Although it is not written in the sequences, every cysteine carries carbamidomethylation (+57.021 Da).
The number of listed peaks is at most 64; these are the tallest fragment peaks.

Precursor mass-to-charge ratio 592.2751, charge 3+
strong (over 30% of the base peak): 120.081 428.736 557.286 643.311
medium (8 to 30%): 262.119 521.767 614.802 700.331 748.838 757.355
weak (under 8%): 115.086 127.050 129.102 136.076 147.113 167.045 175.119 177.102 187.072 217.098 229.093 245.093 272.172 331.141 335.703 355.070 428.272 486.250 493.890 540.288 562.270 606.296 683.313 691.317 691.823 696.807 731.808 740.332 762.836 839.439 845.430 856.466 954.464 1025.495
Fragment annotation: 175.119 is y1; 272.172 is y2; 428.272 is y3; 335.703 is y5++; 856.466 is y7; 428.736 is y7++; 486.250 is y8++; 521.767 is y9++; 557.286 is y10++; 614.802 is y11++; 643.311 is y12++; 700.331 is y13++; 757.355 is y14++; 262.119 is b3; 540.288 is y4-NH3; 839.439 is y7-NH3; 954.464 is y8-NH3; 1025.495 is y9-NH3; 691.823 is y13-NH3++; 748.838 is y14-NH3++; 187.072 is DA internal; 229.093 is NN internal; 120.081 is Imm-F
What it could be: {"GGFNNGDAADGEIERPR": 0.99}
Modified residues: none
Theoretical neutral mass: 1773.8030 Da
Error: +0.2 ppm
Cleavages seen: 12 of 16
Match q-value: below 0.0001
Order not fixed by the main ion series: G1-F3, G11-E12, I13-E14

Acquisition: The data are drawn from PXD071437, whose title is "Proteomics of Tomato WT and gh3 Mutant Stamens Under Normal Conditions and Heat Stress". The sample is from Solanum lycopersicum. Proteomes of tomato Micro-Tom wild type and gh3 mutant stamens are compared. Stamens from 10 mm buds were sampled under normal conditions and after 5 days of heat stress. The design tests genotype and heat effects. The sample: strain: Micro-Tom; material: stamens from 10 mm floral buds. Proteins were digested with trypsin. MS/MS acquired on Q Exactive.